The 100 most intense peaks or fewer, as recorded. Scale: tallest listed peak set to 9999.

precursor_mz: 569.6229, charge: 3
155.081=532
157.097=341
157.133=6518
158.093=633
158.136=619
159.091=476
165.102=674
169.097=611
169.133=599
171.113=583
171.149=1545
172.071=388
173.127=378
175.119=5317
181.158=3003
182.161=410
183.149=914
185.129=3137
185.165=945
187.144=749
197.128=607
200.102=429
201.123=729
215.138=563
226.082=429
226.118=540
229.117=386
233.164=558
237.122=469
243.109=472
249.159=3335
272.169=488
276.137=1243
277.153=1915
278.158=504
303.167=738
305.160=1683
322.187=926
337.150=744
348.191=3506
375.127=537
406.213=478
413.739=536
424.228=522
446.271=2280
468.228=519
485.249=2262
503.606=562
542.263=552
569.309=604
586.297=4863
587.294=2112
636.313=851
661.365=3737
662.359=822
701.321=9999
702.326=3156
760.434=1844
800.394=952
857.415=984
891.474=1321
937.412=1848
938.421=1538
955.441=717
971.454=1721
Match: ALYLFQNGVDTYFR
How sure: 99%
Molecular formula: C81H115N19O22 | Bond coverage: 10 of 13 | Precursor neutral mass: 1705.847 Da
Annotated peaks: 157.097 (internal-GV), 157.133 (a2+), 158.093 (y1-NH3+), 158.136 (a2+ isotope), 172.071 (internal-NG), 175.119 (y1+), 185.129 (b2+), 243.109 (internal-QN), 249.159 (internal-LY-CO), 277.153 (internal-LY), 278.158 (internal-LY isotope), 305.160 (y2-NH3+), 322.187 (y2+), 348.191 (b3+), 468.228 (y3-NH3+), 485.249 (y3+), 586.297 (y4+), 701.321 (y5+), 702.326 (y5+ isotope), 800.394 (y6+), 857.415 (y7+), 971.454 (y8+)
Apparently also in the isolation window: VVGDMALMMVSQGLTR, charge 3, m/z 569.96; its peaks: 446.271 (y4+), 661.365 (y6+), 760.434 (y7+), 891.474 (y8+)

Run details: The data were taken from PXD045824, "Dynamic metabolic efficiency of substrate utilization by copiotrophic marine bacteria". Species listed for the study: Alteromonas macleodii and Ruegeria pomeroyi DSS-3. Sample conditions: strain: DSS-3; material: cells; medium: acetate. enzyme=trypsin. Acquired on Orbitrap Fusion.